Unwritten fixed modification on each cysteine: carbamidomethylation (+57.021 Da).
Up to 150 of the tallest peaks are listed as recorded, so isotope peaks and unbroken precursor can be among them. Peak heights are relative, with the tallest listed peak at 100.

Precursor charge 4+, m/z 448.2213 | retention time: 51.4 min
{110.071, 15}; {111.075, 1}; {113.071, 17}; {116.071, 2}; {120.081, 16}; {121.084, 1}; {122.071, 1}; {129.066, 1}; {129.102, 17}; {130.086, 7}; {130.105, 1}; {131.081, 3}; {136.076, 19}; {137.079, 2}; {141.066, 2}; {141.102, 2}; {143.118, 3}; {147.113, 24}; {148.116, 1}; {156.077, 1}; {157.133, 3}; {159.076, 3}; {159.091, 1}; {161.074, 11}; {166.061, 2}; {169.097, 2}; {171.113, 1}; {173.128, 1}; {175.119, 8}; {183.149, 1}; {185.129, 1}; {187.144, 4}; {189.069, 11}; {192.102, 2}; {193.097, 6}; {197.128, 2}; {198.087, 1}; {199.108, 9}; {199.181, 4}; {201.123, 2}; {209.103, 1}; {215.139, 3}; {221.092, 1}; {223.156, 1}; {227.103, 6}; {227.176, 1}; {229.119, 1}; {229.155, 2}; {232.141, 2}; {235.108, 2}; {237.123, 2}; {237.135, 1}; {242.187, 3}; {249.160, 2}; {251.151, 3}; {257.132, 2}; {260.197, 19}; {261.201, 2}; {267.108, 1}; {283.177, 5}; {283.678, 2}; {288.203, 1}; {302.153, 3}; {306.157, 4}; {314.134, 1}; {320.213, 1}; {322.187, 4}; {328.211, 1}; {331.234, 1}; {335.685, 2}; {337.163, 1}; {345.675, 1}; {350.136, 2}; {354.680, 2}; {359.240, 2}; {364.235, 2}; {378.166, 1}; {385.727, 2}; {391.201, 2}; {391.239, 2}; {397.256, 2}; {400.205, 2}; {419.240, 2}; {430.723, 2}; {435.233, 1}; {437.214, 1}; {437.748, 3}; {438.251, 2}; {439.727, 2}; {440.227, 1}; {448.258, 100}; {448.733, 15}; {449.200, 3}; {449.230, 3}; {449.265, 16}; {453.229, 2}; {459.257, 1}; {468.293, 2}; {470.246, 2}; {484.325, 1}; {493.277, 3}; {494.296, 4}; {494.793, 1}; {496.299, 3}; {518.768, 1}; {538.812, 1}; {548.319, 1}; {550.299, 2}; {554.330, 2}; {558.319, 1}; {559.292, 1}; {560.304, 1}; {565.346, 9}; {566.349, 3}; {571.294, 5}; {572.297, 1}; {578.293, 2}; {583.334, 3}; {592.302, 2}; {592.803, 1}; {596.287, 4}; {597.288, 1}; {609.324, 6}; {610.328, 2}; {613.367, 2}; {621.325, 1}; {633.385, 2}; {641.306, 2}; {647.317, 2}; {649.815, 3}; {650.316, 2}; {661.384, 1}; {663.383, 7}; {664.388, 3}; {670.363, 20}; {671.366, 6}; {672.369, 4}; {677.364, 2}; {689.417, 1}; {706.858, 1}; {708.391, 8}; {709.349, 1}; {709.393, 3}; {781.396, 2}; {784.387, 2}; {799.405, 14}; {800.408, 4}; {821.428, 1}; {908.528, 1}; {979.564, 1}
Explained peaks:
175.119: y1 +R
232.141: y2 +G
470.246: y4 +TH
571.294: y5 +T
354.680: y6^2+ +H
518.768: y9^2+ +NTI
592.302: y10^2+ +F
649.815: y11^2+ +D
159.076: b2 +AS
345.675: y6-H2O^2+
641.306: y11-NH3^2+
141.066: b2-H2O
198.087: b3-H2O
131.081: a2
597.288: precursor^3+
449.200: internal-GYLD
110.071: imm. H
120.081: imm. F
136.076: imm. Y
111.075: imm. H iso1
121.084: imm. F iso1
137.079: imm. Y iso1
572.297: y5 iso1
592.803: y10^2+ iso1
650.316: y11^2+ iso1
Peptide call: ASGYLDFNTIHTTHGR, very strong
PTMs: none
Mass error: +1.0 ppm
Explained intensity: 16%
Cleavages seen: 9 of 15
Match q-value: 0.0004
Measured neutral mass: 1788.856 Da
Residues the ladder does not order: A1-S2, G3-L5, N8-I10, T13-H14

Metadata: The proteins had been digested by trypsin. Peptides were fragmented with HCD and the spectra were recorded on Orbitrap Exploris 480.